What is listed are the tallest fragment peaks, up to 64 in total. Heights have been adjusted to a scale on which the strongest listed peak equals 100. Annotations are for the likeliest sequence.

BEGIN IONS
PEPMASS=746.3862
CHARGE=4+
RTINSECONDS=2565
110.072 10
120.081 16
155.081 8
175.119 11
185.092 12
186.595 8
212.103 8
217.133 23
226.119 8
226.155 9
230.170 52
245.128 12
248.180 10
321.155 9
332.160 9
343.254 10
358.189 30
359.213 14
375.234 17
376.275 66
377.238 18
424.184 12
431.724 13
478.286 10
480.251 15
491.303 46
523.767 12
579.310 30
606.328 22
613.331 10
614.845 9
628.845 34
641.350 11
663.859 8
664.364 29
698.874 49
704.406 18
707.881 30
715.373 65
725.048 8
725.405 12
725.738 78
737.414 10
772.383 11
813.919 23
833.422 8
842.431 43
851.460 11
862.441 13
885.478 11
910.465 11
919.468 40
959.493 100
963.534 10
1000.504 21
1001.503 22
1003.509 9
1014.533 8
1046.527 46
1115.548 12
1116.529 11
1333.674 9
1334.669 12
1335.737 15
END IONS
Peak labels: [(175.12, "y1 +R"), (375.23, "y3 +VT"), (715.37, "y6 +PQD"), (358.19, "y6^2"), (862.44, "y7 +F"), (431.72, "y7^2"), (959.49, "y8 +P"), (480.25, "y8^2"), (1046.53, "y9 +S"), (523.77, "y9^2"), (343.25, "b1 +(+229.16)-I"), (963.53, "b7"), (579.31, "b9^2 +HG"), (628.85, "b10^2 +V"), (664.36, "b11^2 +A"), (707.88, "b12^2 +S"), (813.92, "b14^2 +PD"), (842.43, "b15^2 +G"), (919.47, "b17^2 +PG"), (698.87, "b12-H2O^2"), (833.42, "b15-H2O^2"), (910.47, "b17-H2O^2"), (1003.51, "b19-H2O^2"), (155.08, "internal GP"), (185.09, "internal SP"), (212.10, "internal GPG"), (217.13, "internal PF-CO"), (226.12, "internal PQ"), (245.13, "internal PF"), (332.16, "internal SPF"), (424.18, "internal PDGPG"), (110.07, "H immonium"), (120.08, "F immonium"), (230.17, "cleaved tag")]
Proposed peptide: (+229.16)-IYTIAGDHGVASPDGPGVSPFPQDVTR (99%)
PTMs: a TMT 6/10/11-plex tag on the N-terminus | Calculated mass: 2981.5086 Da | Mass error: +2.4 ppm | Share of listed intensity explained: 61% | Backbone bonds with an ion: 15 of 26 | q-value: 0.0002 | Protein: Nicotinate-nucleotide--dimethylbenzimidazole phosphoribosyltransferase (cobT, A0A6P1ZD86) | Position in protein: 67-93 | Taxon: Oceanidesulfovibrio marinus | Neutral mass: 2981.516 Da | Order not fixed by the main ion series: Y2-D7, H8-G9, P13-D14, P16-G17, P22-D24, V25-T26

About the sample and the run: Biological source: Oceanidesulfovibrio marinus. Sample details: run type: fraction series; strain: CS1; material: cells. Enzyme used for proteolysis: trypsin. Instrument and fragmentation method: Q Exactive Plus, HCD.